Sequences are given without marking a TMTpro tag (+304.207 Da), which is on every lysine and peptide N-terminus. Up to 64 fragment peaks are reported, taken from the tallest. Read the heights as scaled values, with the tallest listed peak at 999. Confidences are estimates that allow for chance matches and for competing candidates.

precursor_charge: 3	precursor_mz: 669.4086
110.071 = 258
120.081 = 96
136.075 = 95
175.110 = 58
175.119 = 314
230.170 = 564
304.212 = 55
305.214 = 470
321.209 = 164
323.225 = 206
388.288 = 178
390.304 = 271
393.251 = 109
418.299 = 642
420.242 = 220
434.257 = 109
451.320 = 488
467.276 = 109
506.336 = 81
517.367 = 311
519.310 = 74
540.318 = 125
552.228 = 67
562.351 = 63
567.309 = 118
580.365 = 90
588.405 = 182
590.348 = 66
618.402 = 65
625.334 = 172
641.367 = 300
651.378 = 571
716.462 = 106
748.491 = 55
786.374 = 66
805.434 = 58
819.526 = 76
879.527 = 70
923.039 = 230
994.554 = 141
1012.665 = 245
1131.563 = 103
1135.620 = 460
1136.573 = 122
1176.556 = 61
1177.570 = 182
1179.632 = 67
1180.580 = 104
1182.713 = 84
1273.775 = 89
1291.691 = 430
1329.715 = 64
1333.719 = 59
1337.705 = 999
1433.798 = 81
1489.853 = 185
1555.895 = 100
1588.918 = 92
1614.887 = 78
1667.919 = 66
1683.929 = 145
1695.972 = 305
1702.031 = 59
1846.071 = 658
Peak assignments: y1 at 451.320, y2 at 580.365, y3 at 1012.665, y7 at 1489.853, y8 at 1588.918, b1 at 418.299, b2 at 517.367, b3 at 588.405, b4 at 716.462, b5 at 879.527, b6 at 994.554, b8 at 1555.895, y2-H2O at 562.351, a1 at 390.304, immonium Y at 136.075, whole tag at 305.214
Top hit: IVAQYDKEK, probability 0.99
Chemical formula: C73[13C]21H155N15[15N]6O25; Monoisotopic mass: 2005.2030 Da; Precursor error: +0.5 ppm; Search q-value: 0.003; Neutral mass: 2005.204 Da; Order taken from the database: none

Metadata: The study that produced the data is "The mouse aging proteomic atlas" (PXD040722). Organism of origin: Mus musculus. Sample conditions: strain: C57BL/6J; genotype: wild type; mixed in run: ages 6, 15, 24 and 30 months. Protease for the digest: trypsin. Acquisition instrument: Orbitrap Fusion Lumos.